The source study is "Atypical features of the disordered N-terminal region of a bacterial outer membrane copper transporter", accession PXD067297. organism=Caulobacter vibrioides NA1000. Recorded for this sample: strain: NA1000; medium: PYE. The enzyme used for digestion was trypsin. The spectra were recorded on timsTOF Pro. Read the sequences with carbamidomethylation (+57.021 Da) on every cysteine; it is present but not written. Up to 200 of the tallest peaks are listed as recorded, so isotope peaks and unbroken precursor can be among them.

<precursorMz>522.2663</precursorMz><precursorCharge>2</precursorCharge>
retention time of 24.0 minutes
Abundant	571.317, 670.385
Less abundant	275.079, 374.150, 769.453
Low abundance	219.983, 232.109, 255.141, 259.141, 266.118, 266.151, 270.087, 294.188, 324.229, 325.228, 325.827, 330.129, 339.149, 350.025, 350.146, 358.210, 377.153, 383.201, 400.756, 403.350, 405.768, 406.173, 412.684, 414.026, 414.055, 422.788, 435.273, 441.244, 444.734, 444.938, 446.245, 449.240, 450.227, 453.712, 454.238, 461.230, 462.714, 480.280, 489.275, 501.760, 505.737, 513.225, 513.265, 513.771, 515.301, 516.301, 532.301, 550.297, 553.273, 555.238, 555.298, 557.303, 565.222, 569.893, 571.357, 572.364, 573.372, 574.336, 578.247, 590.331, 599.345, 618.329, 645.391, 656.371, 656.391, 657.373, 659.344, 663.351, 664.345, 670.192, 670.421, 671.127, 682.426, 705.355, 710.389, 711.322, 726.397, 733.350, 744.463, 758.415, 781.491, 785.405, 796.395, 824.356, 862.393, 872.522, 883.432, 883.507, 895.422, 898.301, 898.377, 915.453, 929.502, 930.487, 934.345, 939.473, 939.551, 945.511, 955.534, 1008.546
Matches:
1) NCVVGIEPR, 95%
Modified residues: only the fixed ones
Molecular formula: C43H74N14O14S
Theoretical neutral mass: 1042.5230 Da
Precursor mass error: -4.7 ppm
Bond coverage: 3 of 8
Protein's organism: Caulobacter vibrioides
Precursor neutral mass: 1042.518 Da
Stretches of unproven order: N1-C2, G5-R9
Fragment ions:
571.32 y5
670.39 y6
769.45 y7
275.08 b2
374.15 b3
255.14 y2-NH3
383.20 y3-H2O
513.27 p-H2O++
513.77 p-H2O++ 13C